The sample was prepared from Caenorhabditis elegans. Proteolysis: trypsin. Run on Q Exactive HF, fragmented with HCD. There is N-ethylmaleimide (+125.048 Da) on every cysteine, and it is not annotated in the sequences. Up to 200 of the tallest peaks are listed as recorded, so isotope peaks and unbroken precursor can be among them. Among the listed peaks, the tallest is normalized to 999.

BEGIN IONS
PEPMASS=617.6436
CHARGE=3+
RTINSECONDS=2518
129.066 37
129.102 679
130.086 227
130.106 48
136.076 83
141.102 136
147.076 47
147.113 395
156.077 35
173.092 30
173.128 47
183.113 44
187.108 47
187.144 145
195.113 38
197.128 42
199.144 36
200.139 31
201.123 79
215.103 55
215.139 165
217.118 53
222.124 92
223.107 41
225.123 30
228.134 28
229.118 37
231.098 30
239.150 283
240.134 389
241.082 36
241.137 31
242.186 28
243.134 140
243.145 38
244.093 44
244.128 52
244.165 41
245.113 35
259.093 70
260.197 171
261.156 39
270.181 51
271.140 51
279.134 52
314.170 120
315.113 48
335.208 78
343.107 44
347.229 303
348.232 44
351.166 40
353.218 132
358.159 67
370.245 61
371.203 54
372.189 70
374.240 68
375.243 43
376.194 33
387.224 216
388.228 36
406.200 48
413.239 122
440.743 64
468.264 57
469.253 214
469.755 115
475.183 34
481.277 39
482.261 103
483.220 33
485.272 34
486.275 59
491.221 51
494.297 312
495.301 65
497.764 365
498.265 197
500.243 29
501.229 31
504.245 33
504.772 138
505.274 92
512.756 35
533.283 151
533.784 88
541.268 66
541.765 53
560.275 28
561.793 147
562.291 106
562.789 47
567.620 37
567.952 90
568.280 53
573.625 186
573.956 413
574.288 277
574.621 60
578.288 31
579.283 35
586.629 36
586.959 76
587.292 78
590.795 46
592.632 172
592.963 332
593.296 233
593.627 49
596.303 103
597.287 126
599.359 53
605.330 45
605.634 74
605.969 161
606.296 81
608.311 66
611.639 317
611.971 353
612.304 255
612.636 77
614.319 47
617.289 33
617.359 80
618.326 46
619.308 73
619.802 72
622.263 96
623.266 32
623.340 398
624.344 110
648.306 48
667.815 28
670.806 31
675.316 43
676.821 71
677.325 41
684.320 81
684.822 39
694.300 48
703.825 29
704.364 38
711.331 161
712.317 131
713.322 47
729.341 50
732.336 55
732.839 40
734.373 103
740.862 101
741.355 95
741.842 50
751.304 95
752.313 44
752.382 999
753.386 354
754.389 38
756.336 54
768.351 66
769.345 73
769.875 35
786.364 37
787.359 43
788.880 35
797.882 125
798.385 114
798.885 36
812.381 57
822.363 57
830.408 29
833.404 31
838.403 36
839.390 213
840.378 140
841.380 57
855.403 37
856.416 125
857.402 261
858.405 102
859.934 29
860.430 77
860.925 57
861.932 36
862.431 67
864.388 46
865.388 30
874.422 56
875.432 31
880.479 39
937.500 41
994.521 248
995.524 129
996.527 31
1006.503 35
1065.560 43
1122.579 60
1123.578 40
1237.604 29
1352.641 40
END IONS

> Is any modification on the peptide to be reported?
Yes (a diglycine remnant of ubiquitin on K9).

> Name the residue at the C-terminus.
Lysine, K.

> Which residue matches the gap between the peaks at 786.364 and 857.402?
The gap equals 71.038 and corresponds to alanine (A), which has a residue mass of 71.037.

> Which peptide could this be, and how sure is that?
QKLEDDGAK(gg)EEFSLK [confident]

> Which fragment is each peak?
[(752.382, "y6"), (129.102, "y1-H2O"), (623.340, "y5"), (147.113, "y1"), (240.134, "b2-NH3"), (497.764, "y7 2+"), (753.386, "y6 13C"), (611.971, "precursor-H2O 3+ 13C"), (611.639, "precursor-H2O 3+"), (494.297, "y4"), (347.229, "y3"), (239.150, "b2-H2O"), (857.402, "b8"), (612.304, "precursor-H2O 3+ 13C2"), (994.521, "y7"), (130.086, "y1-NH3"), (839.390, "b8-H2O"), (498.265, "y7 2+ 13C"), (260.197, "y2"), (215.139, "internal LE-CO"), (711.331, "b6-H2O"), (533.283, "y8 2+"), (561.793, "y9 2+"), (243.134, "internal LE"), (840.378, "b8-NH3"), (353.218, "b3-NH3"), (712.317, "b6-NH3"), (995.524, "y7 13C"), (597.287, "b5-NH3"), (797.882, "y13 2+"), (798.385, "y13 2+ 13C"), (624.344, "y5 13C"), (562.291, "y9 2+ 13C"), (734.373, "y6-H2O"), (482.261, "b4-NH3"), (596.303, "b5-H2O"), (858.405, "b8 13C"), (533.784, "y8 2+ 13C"), (201.123, "internal SL"), (612.636, "precursor-H2O 3+ 13C3"), (619.308, "y10 2+"), (676.821, "y11 2+"), (372.189, "internal K(gg)E"), (259.093, "internal EE"), (358.159, "internal LED"), (768.351, "b7-H2O"), (541.268, "b9-H2O 2+"), (495.301, "y4 13C"), (370.245, "b3"), (1122.579, "y9"), (841.380, "b8-NH3 13C"), (732.336, "y12-H2O 2+"), (371.203, "internal GAK(gg)"), (541.765, "b9-H2O 2+ 13C"), (729.341, "b6"), (130.106, "y1-H2O 13C"), (614.319, "b5"), (713.322, "b6-NH3 13C"), (562.789, "y9 2+ 13C2"), (173.128, "internal SL-CO"), (605.330, "y5-H2O"), (348.232, "y3 13C"), (244.093, "internal DGA"), (183.113, "internal SL-H2O"), (1065.560, "y8"), (787.359, "b13-H2O 2+"), (677.325, "y11 2+ 13C"), (732.839, "y12-H2O 2+ 13C"), (1352.641, "y11"), (1123.578, "y9 13C"), (481.277, "b4-H2O"), (754.389, "y6 13C2"), (786.364, "b7"), (129.066, "internal GA"), (798.885, "y13 2+ 13C2"), (241.082, "internal EE-H2O"), (788.880, "y13-H2O 2+"), (483.220, "internal K(gg)EE-H2O"), (670.806, "b11-NH3 2+"), (501.229, "internal K(gg)EE"), (241.137, "b2-NH3 13C"), (996.527, "y7 13C2"), (225.123, "internal LE-H2O"), (231.098, "internal EE-CO"), (1237.604, "y10"), (500.243, "internal GAK(gg)E"), (242.186, "y2-H2O"), (667.815, "y11-H2O 2+")]

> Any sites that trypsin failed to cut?
1 found, after K2.

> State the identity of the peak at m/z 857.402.
At m/z 857.402 the ion is b8, which denotes the first 8 residues (QKLEDDGA), charge 1+.